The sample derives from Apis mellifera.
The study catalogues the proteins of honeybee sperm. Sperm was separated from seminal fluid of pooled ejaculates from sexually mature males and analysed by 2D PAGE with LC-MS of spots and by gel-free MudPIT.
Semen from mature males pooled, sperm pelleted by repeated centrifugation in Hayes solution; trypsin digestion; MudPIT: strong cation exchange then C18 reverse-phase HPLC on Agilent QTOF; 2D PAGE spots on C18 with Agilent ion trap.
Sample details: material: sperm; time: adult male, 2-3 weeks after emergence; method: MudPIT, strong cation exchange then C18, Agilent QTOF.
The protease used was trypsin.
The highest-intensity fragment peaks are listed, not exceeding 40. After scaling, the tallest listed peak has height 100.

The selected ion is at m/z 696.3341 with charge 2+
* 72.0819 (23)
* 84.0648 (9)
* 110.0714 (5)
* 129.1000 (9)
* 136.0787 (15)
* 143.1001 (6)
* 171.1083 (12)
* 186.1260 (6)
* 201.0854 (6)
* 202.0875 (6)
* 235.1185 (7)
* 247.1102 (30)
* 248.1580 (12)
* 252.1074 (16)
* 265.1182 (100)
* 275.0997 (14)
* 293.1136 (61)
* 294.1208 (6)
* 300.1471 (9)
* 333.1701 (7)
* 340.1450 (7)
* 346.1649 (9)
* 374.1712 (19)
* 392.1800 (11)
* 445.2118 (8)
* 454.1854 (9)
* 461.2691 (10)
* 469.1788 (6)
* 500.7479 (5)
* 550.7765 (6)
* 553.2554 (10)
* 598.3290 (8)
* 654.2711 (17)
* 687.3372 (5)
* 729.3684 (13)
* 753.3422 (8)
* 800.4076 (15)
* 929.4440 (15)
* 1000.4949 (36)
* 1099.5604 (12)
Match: EYVAEAMHNVTK
Estimated confidence: 0.99
Modified residues: none
Calculated mass: 1390.6551 Da
Error: -1.0 ppm
Share of listed intensity explained: 76%
Bond coverage: 8 of 11
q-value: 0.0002
Species: Apis mellifera
Peak identities: 72.0819: V immonium | 110.0714: H immonium | 129.1000: y1-H2O | 171.1083: int(VA) | 201.0854: int(AE) | 248.1580: y2 | 252.1074: int(HN) | 265.1182: a2 | 275.0997: b2-H2O | 293.1136: b2 | 294.1208: b2 isotope | 340.1450: int(AMH) | 374.1712: b3-H2O | 392.1800: b3 | 445.2118: b4-H2O | 454.1854: int(AMHN) | 461.2691: y4 | 469.1788: int(EAMH) | 500.7479: y9(2+) | 598.3290: y5 | 687.3372: prec-H2O(2+) | 729.3684: y6 | 800.4076: y7 | 929.4440: y8 | 1000.4949: y9 | 1099.5604: y10